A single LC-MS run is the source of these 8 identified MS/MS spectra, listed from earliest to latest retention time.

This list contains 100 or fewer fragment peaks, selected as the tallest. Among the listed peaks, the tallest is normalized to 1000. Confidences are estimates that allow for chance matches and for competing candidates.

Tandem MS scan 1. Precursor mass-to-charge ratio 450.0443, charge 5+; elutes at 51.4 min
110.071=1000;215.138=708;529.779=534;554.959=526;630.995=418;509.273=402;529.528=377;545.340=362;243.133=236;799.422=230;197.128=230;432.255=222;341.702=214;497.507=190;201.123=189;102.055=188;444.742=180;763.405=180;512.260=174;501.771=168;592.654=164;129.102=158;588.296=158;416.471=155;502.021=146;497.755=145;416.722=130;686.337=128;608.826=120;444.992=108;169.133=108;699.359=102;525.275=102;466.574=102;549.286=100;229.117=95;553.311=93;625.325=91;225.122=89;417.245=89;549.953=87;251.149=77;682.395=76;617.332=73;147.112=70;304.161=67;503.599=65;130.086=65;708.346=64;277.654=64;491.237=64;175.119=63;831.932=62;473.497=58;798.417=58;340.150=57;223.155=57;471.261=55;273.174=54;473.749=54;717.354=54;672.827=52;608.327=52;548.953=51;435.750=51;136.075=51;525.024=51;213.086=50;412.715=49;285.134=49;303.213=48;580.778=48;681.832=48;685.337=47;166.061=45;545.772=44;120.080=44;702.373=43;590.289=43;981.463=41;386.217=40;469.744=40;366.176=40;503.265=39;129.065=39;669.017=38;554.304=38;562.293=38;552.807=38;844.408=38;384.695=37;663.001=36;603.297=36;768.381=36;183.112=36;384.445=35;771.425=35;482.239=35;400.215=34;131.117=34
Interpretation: LELDLHGLREETSAHIERK
P(correct): 99%
PTMs: none
Precursor error: +1.6 ppm
Fragment annotation:
m/z 147.112: y1
m/z 303.213: y2
m/z 432.255: y3
m/z 545.340: y4
m/z 273.174: y4^2
m/z 682.395: y5
m/z 341.702: y5^2
m/z 471.261: y8^2
m/z 763.405: y13^2
m/z 509.273: y13^3
m/z 831.932: y14^2
m/z 554.959: y14^3
m/z 592.654: y15^3
m/z 630.995: y16^3
m/z 243.133: b2
m/z 129.102: y1-H2O
m/z 130.086: y1-NH3
m/z 225.122: b2-H2O
m/z 215.138: a2
m/z 201.123: internal LD-CO
m/z 223.155: internal LH-CO
m/z 229.117: internal LD
m/z 251.149: internal LH
m/z 366.176: internal DLH
m/z 102.055: E immonium
m/z 110.071: H immonium

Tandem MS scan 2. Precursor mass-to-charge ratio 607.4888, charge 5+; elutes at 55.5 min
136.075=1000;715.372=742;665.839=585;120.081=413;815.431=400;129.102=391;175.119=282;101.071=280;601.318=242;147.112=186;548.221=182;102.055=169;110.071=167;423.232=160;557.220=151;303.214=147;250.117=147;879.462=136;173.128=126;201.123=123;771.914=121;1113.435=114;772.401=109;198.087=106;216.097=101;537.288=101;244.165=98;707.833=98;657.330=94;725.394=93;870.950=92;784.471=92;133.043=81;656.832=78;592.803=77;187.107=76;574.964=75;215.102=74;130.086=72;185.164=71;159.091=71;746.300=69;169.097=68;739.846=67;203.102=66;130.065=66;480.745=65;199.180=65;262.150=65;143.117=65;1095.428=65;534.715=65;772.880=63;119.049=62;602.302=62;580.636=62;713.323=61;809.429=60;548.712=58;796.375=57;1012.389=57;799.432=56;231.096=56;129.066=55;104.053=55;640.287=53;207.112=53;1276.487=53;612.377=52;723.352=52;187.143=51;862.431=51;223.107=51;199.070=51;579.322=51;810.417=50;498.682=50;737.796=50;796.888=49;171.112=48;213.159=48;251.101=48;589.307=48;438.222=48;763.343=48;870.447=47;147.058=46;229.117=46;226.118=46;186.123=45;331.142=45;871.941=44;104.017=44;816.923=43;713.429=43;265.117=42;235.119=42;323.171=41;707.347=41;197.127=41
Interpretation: VDQSHSEDNTYQSLVEQLDQEREKR
P(correct): 99%
PTMs: none
Precursor error: +0.2 ppm
Fragment annotation:
m/z 175.119: y1
m/z 303.214: y2
m/z 423.232: y6^2
m/z 480.745: y7^2
m/z 537.288: y8^2
m/z 601.318: y9^2
m/z 665.839: y10^2
m/z 715.372: y11^2
m/z 771.914: y12^2
m/z 815.431: y13^2
m/z 879.462: y14^2
m/z 215.102: b2
m/z 1012.389: b9
m/z 1113.435: b10
m/z 557.220: b10^2
m/z 746.300: b13^2
m/z 592.803: y9-NH3^2
m/z 656.832: y10-H2O^2
m/z 657.330: y10-NH3^2
m/z 870.447: y14-H2O^2
m/z 870.950: y14-NH3^2
m/z 1095.428: b10-H2O
m/z 548.221: b10-H2O^2
m/z 548.712: b10-NH3^2
m/z 737.796: b13-NH3^2
m/z 187.107: a2
m/z 173.128: internal SL-CO
m/z 185.164: internal LV-CO
m/z 198.087: internal QS-H2O
m/z 201.123: internal SL
m/z 213.159: internal LV
m/z 216.097: internal QS
m/z 229.117: internal VE
m/z 265.117: internal TY
m/z 101.071: Q immonium
m/z 102.055: E immonium
m/z 110.071: H immonium
m/z 136.075: Y immonium

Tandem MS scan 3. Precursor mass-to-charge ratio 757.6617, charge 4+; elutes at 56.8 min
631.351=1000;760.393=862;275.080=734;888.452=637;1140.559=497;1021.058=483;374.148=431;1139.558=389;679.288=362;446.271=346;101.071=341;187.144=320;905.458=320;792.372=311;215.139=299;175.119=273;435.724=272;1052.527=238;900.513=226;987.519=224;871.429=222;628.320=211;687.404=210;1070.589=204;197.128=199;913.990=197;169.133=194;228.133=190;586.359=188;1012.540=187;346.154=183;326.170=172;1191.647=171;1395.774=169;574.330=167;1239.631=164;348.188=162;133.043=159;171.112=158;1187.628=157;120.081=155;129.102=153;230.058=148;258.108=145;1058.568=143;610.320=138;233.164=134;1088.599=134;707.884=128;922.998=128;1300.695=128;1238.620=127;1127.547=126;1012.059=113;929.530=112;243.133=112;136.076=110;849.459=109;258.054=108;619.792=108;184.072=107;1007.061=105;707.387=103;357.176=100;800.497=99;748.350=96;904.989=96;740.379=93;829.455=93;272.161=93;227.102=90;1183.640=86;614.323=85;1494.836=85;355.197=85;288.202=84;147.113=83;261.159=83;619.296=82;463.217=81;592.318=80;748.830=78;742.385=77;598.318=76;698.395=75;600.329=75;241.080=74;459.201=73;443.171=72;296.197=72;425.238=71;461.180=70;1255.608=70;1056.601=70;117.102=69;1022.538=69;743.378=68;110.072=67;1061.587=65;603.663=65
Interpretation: LGTTSSVPILDRPHPVSSPVVQEGQGTLR
P(correct): 90%
PTMs: none
Precursor error: +0.9 ppm
Fragment annotation:
m/z 175.119: y1
m/z 288.202: y2
m/z 446.271: y4
m/z 574.330: y5
m/z 631.351: y6
m/z 760.393: y7
m/z 888.452: y8
m/z 987.519: y9
m/z 1183.640: y11
m/z 592.318: y11^2
m/z 1191.647: y22^2
m/z 171.112: b2
m/z 272.161: b3
m/z 922.998: b18^2
m/z 1021.058: b20^2
m/z 1070.589: b21^2
m/z 614.323: y6-NH3
m/z 742.385: y7-H2O
m/z 871.429: y8-NH3
m/z 435.724: y8-H2O^2
m/z 355.197: b4-H2O
m/z 913.990: b18-H2O^2
m/z 1012.059: b20-H2O^2
m/z 1012.540: b20-NH3^2
m/z 1061.587: b21-H2O^2
m/z 296.197: internal PVV
m/z 357.176: internal VQE
m/z 610.320: internal PVVQEG
m/z 101.071: Q immonium
m/z 110.072: H immonium

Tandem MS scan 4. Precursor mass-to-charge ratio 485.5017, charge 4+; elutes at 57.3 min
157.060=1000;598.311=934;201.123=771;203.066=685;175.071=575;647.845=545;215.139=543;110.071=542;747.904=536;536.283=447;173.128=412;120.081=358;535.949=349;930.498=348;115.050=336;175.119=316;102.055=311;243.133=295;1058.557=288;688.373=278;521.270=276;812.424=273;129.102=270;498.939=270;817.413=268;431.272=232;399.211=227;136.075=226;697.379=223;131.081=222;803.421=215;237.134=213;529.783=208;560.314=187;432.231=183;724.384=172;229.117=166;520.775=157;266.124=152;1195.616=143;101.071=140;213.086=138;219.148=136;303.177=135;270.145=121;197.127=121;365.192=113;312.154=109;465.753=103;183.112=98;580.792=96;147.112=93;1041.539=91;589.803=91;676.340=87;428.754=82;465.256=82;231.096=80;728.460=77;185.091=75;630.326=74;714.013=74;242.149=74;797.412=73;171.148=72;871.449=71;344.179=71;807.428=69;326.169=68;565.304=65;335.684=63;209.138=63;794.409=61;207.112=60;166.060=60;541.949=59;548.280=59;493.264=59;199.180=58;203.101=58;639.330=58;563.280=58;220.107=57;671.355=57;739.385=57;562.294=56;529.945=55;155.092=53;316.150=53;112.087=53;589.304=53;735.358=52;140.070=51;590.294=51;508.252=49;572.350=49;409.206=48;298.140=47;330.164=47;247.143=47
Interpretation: SDLETVVHQLEQEKQR
P(correct): 99%
PTMs: none
Precursor error: -1.5 ppm
Fragment annotation:
m/z 175.119: y1
m/z 303.177: y2
m/z 431.272: y3
m/z 560.314: y4
m/z 688.373: y5
m/z 817.413: y6
m/z 930.498: y7
m/z 465.753: y7^2
m/z 1058.557: y8
m/z 529.783: y8^2
m/z 1195.616: y9
m/z 598.311: y9^2
m/z 399.211: y9^3
m/z 647.845: y10^2
m/z 432.231: y10^3
m/z 697.379: y11^2
m/z 465.256: y11^3
m/z 747.904: y12^2
m/z 498.939: y12^3
m/z 812.424: y13^2
m/z 541.949: y13^3
m/z 203.066: b2
m/z 316.150: b3
m/z 335.684: y5-H2O^2
m/z 1041.539: y8-NH3
m/z 520.775: y8-H2O^2
m/z 521.270: y8-NH3^2
m/z 589.304: y9-H2O^2
m/z 589.803: y9-NH3^2
m/z 639.330: y10-NH3^2
m/z 739.385: y12-NH3^2
m/z 803.421: y13-H2O^2
m/z 298.140: b3-H2O
m/z 175.071: a2
m/z 173.128: internal TV-CO
m/z 183.112: internal TV-H2O
m/z 201.123: internal TV
m/z 203.101: internal ET-CO
m/z 209.138: internal VH-CO
m/z 213.086: internal ET-H2O
m/z 215.139: internal LE-CO
m/z 229.117: internal DL
m/z 231.096: internal ET
m/z 237.134: internal VH
m/z 242.149: internal QL
m/z 243.133: internal LE
m/z 266.124: internal HQ
m/z 312.154: internal ETV-H2O
m/z 326.169: internal LET-H2O
m/z 330.164: internal ETV
m/z 344.179: internal LET
m/z 365.192: internal VHQ
m/z 508.252: internal HQLE
m/z 101.071: Q immonium
m/z 102.055: E immonium
m/z 110.071: H immonium
m/z 112.087: R-NH3 immonium

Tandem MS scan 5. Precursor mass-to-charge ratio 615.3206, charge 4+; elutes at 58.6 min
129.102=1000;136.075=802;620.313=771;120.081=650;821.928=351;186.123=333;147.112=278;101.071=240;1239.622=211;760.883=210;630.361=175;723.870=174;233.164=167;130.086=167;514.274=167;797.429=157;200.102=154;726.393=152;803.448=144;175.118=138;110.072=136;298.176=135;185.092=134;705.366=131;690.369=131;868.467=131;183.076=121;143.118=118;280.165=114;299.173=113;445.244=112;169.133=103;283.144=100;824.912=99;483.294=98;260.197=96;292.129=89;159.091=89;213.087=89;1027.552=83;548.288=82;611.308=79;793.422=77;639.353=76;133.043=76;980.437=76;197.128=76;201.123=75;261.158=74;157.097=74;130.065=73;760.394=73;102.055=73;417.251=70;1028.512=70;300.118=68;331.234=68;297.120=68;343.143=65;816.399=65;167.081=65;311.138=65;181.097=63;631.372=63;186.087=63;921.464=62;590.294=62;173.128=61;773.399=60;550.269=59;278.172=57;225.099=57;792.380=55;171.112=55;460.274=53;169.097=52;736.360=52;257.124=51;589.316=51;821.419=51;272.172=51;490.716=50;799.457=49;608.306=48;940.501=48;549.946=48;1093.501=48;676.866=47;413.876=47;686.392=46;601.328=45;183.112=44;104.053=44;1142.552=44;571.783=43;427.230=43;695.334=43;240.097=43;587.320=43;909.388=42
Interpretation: GKPSIFYQQGLPDSHLTEEALK
P(correct): 99%
PTMs: none
Precursor error: -0.3 ppm
Fragment annotation:
m/z 147.112: y1
m/z 260.197: y2
m/z 331.234: y3
m/z 460.274: y4
m/z 589.316: y5
m/z 690.369: y6
m/z 803.448: y7
m/z 940.501: y8
m/z 1027.552: y9
m/z 514.274: y9^2
m/z 1142.552: y10
m/z 571.783: y10^2
m/z 1239.622: y11
m/z 620.313: y11^2
m/z 413.876: y11^3
m/z 676.866: y12^2
m/z 705.366: y13^2
m/z 186.123: b2
m/z 483.294: b5
m/z 630.361: b6
m/z 793.422: b7
m/z 590.294: b16^3
m/z 129.102: y1-H2O
m/z 130.086: y1-NH3
m/z 611.308: y11-H2O^2
m/z 760.394: y14-H2O^2
m/z 760.883: y14-NH3^2
m/z 824.912: y15-NH3^2
m/z 169.097: b2-NH3
m/z 601.328: b11-H2O^2
m/z 143.118: internal GL-CO
m/z 157.097: internal PS-CO
m/z 167.081: internal PS-H2O
m/z 171.112: internal GL
m/z 173.128: internal SI-CO
m/z 183.112: internal SI-H2O
m/z 185.092: internal PS
m/z 186.087: internal QG
m/z 201.123: internal SI
m/z 213.087: internal PD
m/z 225.099: internal SH
m/z 233.164: internal IF-CO
m/z 257.124: internal QQ
m/z 261.158: internal IF
m/z 280.165: internal PSI-H2O
m/z 283.144: internal FY-CO
m/z 292.129: internal YQ
m/z 298.176: internal PSI
m/z 299.173: internal QGL
m/z 300.118: internal PDS
m/z 311.138: internal FY
m/z 427.230: internal QQGL
m/z 445.244: internal PSIF
m/z 608.306: internal PSIFY
m/z 736.360: internal PSIFYQ
m/z 101.071: Q immonium
m/z 102.055: E immonium
m/z 110.072: H immonium
m/z 120.081: F immonium
m/z 136.075: Y immonium

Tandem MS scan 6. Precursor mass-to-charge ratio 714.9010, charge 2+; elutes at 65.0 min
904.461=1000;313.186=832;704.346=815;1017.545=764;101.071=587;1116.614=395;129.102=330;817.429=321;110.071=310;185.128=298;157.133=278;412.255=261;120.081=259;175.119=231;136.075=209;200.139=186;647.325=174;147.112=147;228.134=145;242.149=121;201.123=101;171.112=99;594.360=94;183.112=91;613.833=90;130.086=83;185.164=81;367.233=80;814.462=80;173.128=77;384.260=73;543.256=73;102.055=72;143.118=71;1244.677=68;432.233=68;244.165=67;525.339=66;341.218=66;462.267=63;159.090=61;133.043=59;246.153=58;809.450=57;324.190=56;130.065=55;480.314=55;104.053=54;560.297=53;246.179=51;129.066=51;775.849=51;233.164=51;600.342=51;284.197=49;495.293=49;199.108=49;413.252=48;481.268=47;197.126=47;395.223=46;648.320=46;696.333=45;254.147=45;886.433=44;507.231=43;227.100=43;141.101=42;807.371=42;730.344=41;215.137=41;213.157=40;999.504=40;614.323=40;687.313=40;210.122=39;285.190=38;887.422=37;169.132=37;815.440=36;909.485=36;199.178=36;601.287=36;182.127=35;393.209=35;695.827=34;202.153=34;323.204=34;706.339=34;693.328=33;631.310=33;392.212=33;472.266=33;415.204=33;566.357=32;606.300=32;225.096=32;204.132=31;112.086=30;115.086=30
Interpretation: ALQVLSIGSQWAR
P(correct): 99%
PTMs: none
Precursor error: -0.7 ppm
Fragment annotation:
m/z 175.119: y1
m/z 246.153: y2
m/z 432.233: y3
m/z 560.297: y4
m/z 647.325: y5
m/z 704.346: y6
m/z 817.429: y7
m/z 904.461: y8
m/z 1017.545: y9
m/z 1116.614: y10
m/z 1244.677: y11
m/z 185.128: b2
m/z 313.186: b3
m/z 412.255: b4
m/z 525.339: b5
m/z 415.204: y3-NH3
m/z 687.313: y6-NH3
m/z 613.833: y11-H2O^2
m/z 614.323: y11-NH3^2
m/z 594.360: b6-H2O
m/z 157.133: a2
m/z 285.190: a3
m/z 384.260: a4
m/z 143.118: internal IG-CO
m/z 171.112: internal IG
m/z 173.128: internal LS-CO
m/z 183.112: internal LS-H2O
m/z 185.164: internal VL-CO
m/z 200.139: internal QV-CO
m/z 201.123: internal LS
m/z 213.157: internal VL
m/z 228.134: internal QV
m/z 242.149: internal LQ
m/z 341.218: internal LQV
m/z 101.071: Q immonium
m/z 112.086: R-NH3 immonium
m/z 159.090: W immonium

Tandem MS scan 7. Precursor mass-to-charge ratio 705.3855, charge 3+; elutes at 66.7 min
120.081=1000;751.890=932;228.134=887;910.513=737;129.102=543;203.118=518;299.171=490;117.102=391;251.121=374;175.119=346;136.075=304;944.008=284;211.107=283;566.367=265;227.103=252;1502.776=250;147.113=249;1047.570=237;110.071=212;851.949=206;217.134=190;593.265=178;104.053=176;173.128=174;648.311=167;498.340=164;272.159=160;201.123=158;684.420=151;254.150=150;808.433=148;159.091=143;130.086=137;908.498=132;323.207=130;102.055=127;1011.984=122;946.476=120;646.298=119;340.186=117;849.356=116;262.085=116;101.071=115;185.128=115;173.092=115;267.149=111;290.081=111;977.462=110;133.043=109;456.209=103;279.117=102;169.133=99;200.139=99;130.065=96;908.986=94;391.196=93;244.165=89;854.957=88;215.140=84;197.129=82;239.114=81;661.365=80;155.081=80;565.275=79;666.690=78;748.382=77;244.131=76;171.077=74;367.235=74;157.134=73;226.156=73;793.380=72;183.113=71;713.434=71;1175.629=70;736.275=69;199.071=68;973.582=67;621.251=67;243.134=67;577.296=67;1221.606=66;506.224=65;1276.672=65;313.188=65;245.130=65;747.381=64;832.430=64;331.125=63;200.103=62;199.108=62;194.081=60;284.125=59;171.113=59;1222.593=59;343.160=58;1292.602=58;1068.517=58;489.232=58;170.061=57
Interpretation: VQALSLPETQHPEWPLLR
P(correct): 99%
PTMs: none
Precursor error: +1.3 ppm
Fragment annotation:
m/z 175.119: y1
m/z 498.340: y4
m/z 684.420: y5
m/z 910.513: y7
m/z 1047.570: y8
m/z 1175.629: y9
m/z 1276.672: y10
m/z 1502.776: y12
m/z 751.890: y12^2
m/z 808.433: y13^2
m/z 851.949: y14^2
m/z 908.498: y15^2
m/z 944.008: y16^2
m/z 228.134: b2
m/z 299.171: b3
m/z 211.107: b2-NH3
m/z 200.139: a2
m/z 254.150: internal ALS-H2O
m/z 272.159: internal ALS
m/z 313.188: internal QAL
m/z 340.186: internal LPE
m/z 456.209: internal PETQ
m/z 593.265: internal PETQH
m/z 101.071: Q immonium
m/z 102.055: E immonium
m/z 110.071: H immonium
m/z 159.091: W immonium
Looks chimeric with: FMATNDLMTELQKDSIKLDDDSER, charge 4, m/z 704.58; its peaks: b2 279.117, y3 391.196, y5 621.251, y6 736.275, y7 849.356, y11 1292.602

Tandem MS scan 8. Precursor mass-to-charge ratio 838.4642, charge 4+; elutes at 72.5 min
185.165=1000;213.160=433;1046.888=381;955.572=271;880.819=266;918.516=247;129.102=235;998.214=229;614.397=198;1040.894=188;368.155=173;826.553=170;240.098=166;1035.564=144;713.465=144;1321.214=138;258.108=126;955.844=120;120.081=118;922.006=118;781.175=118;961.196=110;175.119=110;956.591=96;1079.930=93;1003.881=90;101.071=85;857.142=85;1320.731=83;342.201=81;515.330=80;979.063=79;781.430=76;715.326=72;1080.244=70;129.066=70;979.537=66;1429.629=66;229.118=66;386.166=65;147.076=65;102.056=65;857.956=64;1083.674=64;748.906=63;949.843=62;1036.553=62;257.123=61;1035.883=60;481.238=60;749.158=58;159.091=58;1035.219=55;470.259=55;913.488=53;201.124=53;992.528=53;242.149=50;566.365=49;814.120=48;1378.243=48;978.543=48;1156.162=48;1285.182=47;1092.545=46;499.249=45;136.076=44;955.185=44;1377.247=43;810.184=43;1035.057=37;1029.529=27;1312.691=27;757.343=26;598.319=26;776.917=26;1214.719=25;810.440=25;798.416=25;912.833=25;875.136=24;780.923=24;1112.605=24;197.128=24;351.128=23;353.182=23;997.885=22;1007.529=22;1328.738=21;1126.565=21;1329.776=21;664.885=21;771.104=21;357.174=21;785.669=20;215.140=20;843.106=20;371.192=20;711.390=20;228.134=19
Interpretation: LVEQQLAEENKLLKEQENMKELVVNLLR
P(correct): 99%
PTMs: none
Precursor error: -0.1 ppm
Fragment annotation:
m/z 175.119: y1
m/z 515.330: y4
m/z 614.397: y5
m/z 713.465: y6
m/z 826.553: y7
m/z 1083.674: y9
m/z 1214.719: y10
m/z 664.885: y11^2
m/z 857.956: y14^2
m/z 922.006: y15^2
m/z 978.543: y16^2
m/z 1156.162: y19^2
m/z 771.104: y19^3
m/z 814.120: y20^3
m/z 1285.182: y21^2
m/z 857.142: y21^3
m/z 1320.731: y22^2
m/z 880.819: y22^3
m/z 1377.247: y23^2
m/z 918.516: y23^3
m/z 961.196: y24^3
m/z 1003.881: y25^3
m/z 1046.888: y26^3
m/z 1079.930: y27^3
m/z 213.160: b2
m/z 342.201: b3
m/z 470.259: b4
m/z 598.319: b5
m/z 711.390: b6
m/z 913.488: y15-NH3^2
m/z 810.440: b14-NH3^2
m/z 185.165: a2
m/z 201.124: internal VE-CO
m/z 228.134: internal NL
m/z 229.118: internal VE
m/z 240.098: internal EQ-H2O
m/z 242.149: internal QL
m/z 257.123: internal QQ
m/z 258.108: internal EQ
m/z 357.174: internal VEQ
m/z 368.155: internal EQQ-H2O
m/z 386.166: internal EQQ
m/z 499.249: internal EQQL
m/z 101.071: Q immonium
m/z 102.056: E immonium

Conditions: In terms of species, the sample is from Homo sapiens. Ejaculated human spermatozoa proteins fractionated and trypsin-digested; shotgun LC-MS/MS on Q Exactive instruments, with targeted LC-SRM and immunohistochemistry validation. Sample details: material: ejaculated spermatozoa. Enzyme: trypsin. Note that fragmentation was by HCD.